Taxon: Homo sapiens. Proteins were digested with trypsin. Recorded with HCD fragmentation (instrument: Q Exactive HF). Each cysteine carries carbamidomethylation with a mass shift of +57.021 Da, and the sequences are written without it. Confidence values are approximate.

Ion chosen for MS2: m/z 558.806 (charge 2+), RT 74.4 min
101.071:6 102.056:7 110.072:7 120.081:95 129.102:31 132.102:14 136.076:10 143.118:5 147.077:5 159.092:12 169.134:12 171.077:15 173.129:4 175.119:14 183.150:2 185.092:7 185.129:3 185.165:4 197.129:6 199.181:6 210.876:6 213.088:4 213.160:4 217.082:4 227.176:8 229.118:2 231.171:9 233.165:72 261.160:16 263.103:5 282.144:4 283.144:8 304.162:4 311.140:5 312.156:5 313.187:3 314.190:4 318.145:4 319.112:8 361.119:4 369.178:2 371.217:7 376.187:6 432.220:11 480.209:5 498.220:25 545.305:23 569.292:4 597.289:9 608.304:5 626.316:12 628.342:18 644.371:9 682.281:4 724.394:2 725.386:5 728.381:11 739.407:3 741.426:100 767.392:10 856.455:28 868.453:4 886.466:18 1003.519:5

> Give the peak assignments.
175.119 y1; 304.162 y2; 432.220 y3; 545.305 y4; 644.371 y5; 741.426 y6; 371.217 y6(2+); 856.455 y7; 1003.519 y8; 261.160 b2; 376.187 b3; 724.394 y6-17; 233.165 a2; 169.134 int PV-28; 185.092 int DP-28; 185.165 int VI-28; 197.129 int PV; 213.088 int DP; 213.160 int VI; 263.103 int FD; 312.156 int DPV; 101.071 Imm-Q; 102.056 Imm-E; 120.081 Imm-F

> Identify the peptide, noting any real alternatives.
LFDPVIQER, 0.99

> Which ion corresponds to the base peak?
Identity of m/z 741.426: y6 - the last 6 residues (PVIQER), charge 1+.

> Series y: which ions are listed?
y1, y2, y3, y4, y5, y6, y7 and y8.

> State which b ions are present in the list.
b2 and b3.